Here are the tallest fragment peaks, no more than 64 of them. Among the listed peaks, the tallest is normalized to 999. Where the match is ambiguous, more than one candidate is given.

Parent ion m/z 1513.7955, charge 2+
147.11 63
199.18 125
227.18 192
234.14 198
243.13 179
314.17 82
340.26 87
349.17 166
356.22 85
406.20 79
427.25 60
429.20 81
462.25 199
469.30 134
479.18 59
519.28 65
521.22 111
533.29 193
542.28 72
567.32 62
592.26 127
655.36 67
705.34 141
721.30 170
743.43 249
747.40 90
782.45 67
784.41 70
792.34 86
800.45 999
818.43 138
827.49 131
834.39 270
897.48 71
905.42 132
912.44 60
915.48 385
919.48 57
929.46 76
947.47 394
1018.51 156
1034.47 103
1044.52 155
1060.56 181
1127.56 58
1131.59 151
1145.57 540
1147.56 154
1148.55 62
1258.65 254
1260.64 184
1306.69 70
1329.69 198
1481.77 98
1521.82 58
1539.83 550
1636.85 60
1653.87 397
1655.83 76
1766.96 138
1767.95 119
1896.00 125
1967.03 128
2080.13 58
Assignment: LILEYDAELAEINPLAITEN(deam)GPLALDSK (prob. 99%)
Chemical formula: C136H220N30O47; Backbone bonds with an ion: 23 of 27; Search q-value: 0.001; Precursor neutral mass: 3025.576 Da
Fragment matches: 147.11 y(1) | 199.18 a(2) | 227.18 b(2) | 234.14 y(2) | 243.13 internal LE | 314.17 internal AEL | 340.26 b(3) | 349.17 y(3) | 356.22 internal ILE | 406.20 internal LEY | 427.25 internal LAEI | 429.20 internal DAEL | 462.25 y(4) | 469.30 b(4) | 479.18 internal EYDA | 519.28 internal ILEY | 521.22 internal LEYD | 533.29 y(5) | 743.43 y(7) | 747.40 b(6) | 800.45 y(8) | 818.43 b(7) | 915.48 y(9) | 919.48 a(8) | 929.46 b(8)-H2O | 947.47 b(8) | 1044.52 y(10) | 1060.56 b(9) | 1127.56 y(11)-H2O | 1131.59 b(10) | 1145.57 y(11) | 1258.65 y(12) | 1260.64 b(11) | 1329.69 y(13) | 1521.82 y(15)-H2O | 1539.83 y(15) | 1636.85 y(16)-NH3 | 1653.87 y(16) | 1766.96 y(17) | 1896.00 y(18) | 1967.03 y(19) | 2080.13 y(20)

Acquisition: enzyme=trypsin. Measured on Orbitrap Exploris 480 (HCD).